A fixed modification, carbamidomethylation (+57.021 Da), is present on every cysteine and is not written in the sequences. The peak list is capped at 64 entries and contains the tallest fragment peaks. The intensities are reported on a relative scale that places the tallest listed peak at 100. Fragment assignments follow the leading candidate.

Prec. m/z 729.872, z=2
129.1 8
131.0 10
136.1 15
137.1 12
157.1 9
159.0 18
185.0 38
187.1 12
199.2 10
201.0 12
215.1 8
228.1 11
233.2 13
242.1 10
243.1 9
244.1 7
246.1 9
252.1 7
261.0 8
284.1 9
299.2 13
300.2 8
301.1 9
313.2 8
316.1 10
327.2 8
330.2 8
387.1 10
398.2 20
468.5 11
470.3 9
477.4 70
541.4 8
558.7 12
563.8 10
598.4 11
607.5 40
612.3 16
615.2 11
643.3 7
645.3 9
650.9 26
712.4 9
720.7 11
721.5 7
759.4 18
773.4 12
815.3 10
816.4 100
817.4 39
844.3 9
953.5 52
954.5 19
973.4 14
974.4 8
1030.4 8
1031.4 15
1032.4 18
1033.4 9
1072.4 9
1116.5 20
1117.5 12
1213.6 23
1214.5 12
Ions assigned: {"185.0": "y1 +R(+10.01)", "299.2": "y2 +N", "398.2": "y3 +V", "612.3": "y5 +TI", "759.4": "y6 +F", "816.4": "y7 +G", "953.5": "y8 +H", "477.4": "y8²⁺", "1116.5": "y9 +Y", "558.7": "y9²⁺", "1213.6": "y10 +P", "607.5": "y10²⁺", "650.9": "y11²⁺ +S", "159.0": "b2 +SA", "246.1": "b3 +S", "643.3": "b6 +PYH", "228.1": "b3-H2O", "131.0": "a2", "615.2": "a6", "720.7": "parent-H2O²⁺", "136.1": "imm(Y)", "817.4": "y7 iso1", "954.5": "y8 iso1", "1117.5": "y9 iso1", "1214.5": "y10 iso1"}
Call: SASPYHGFTIVNR(+10.01) (confidence 99%)
Formula: C59[13C]6H97N15[15N]4O19; Calculated mass: 1457.7291 Da; Share of listed intensity explained: 62%; Bond coverage: 10 of 12; Order taken from the database: S1-A2, T9-I10

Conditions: Species sampled: Homo sapiens. Spectra from Orbitrap Fusion. The fragment scans are low resolution (about ±0.5 m/z).